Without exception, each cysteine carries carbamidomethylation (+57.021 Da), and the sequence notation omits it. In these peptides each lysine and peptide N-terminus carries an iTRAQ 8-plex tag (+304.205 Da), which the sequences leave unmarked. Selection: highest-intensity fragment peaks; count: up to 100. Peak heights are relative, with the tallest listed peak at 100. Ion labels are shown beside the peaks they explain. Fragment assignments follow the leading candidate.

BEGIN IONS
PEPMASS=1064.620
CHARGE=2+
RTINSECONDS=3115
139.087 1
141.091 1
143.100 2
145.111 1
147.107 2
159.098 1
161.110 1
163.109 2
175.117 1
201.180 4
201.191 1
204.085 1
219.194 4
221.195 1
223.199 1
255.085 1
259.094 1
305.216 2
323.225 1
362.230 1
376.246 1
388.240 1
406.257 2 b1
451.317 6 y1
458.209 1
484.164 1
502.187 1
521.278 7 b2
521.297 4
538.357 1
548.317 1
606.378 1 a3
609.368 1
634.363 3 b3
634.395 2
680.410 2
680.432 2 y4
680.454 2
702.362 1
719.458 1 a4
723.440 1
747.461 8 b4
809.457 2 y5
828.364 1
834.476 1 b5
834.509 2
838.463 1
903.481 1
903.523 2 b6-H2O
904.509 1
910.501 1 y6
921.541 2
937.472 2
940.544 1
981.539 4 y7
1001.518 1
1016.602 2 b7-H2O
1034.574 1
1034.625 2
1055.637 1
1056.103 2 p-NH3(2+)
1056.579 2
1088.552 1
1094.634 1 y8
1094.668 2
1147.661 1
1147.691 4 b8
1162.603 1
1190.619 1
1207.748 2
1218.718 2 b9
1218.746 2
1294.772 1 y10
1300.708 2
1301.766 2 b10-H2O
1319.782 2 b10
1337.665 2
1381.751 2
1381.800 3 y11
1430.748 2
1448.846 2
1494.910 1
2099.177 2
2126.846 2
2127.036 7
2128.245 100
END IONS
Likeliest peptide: TDLISSLLATEAGTK (0.99)
PTMs: only the fixed ones | Elemental formula: C79[13C]14H162N22[15N]2O31 | Theoretical neutral mass: 2127.2248 Da | Explained intensity: 22% | Order taken from the database: S6-L7, A12-T14

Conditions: Derived from Arachis hypogaea. Conditions of this sample: run type: fraction series; material: shell; extract: high-pH reversed-phase peptide fraction; itraq channels: mixed treatment conditions. Digestion was done with trypsin. Instrument | TripleTOF 5600.